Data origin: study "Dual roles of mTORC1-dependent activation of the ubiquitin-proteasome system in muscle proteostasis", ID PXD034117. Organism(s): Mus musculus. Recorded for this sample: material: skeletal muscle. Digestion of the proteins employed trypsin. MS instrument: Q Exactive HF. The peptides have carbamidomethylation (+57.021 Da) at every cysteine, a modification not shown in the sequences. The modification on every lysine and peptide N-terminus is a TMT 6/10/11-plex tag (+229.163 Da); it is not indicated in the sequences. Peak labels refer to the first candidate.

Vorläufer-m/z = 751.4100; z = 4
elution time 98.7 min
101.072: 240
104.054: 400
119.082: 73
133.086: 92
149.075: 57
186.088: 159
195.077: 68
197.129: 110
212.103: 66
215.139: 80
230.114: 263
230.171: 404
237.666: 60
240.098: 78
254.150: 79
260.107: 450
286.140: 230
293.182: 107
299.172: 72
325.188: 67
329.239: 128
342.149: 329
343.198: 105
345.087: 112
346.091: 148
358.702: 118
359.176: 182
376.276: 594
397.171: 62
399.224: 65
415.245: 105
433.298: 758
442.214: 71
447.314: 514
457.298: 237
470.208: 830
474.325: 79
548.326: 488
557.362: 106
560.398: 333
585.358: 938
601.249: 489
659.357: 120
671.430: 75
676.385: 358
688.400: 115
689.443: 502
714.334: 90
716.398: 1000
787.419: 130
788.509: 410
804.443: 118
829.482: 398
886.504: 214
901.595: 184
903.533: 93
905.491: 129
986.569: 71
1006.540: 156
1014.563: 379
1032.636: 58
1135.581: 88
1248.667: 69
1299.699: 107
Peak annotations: 376.28: y1 +K | 433.30: y2 +G | 548.33: y3 +D | 676.39: y4 +Q | 804.44: y5 +Q | 905.49: y6 +T | 1006.54: y7 +T | 1135.58: y8 +E | 1248.67: y9 +L | 329.24: b1 +V | 457.30: b2 +Q | 585.36: b3 +Q | 716.40: b4 +M | 829.48: b5 +I | 886.50: b6 +G | 1014.56: b7 +Q | 1299.70: b10 +IDG | 659.36: y4-NH3 | 787.42: y5-NH3 | 557.36: a3 | 688.40: a4 | 986.57: a7 | 186.09: internal GQ | 197.13: internal IT-H2O | 212.10: internal TQ-H2O | 215.14: internal IT | 230.11: internal TQ | 260.11: internal QM | 286.14: internal IDG | 299.17: internal IGQ | 325.19: internal ITQ-H2O | 343.20: internal ITQ | 399.22: internal IDGL | 101.07: imm Q | 104.05: imm M | 230.17: tag ion
Top candidate: VQQMIGQIDGLITQLETTQQDGK (90%)
Calculated monoisotopic mass: 3001.6160 Da
Precursor error: -1.7 ppm
Matched intensity: 64%
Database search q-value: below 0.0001
Protein: Mitochondrial proton/calcium exchanger protein (Letm1, Q9Z2I0)
Position in protein: 611-633
Protein's organism: Mus musculus
Observed mass: 3001.611 Da